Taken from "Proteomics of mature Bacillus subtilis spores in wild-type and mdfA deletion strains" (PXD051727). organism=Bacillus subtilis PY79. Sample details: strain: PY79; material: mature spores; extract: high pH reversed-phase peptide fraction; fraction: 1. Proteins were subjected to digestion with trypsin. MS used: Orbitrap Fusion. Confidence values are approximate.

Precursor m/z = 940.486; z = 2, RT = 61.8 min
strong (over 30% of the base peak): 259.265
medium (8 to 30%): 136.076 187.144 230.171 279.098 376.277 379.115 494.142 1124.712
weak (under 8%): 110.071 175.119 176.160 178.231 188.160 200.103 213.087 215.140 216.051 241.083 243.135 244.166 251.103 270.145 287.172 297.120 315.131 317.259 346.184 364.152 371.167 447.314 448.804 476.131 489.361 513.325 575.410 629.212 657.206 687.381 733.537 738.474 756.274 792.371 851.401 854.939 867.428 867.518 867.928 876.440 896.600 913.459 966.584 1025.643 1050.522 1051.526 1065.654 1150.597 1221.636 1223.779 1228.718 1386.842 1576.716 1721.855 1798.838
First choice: not identified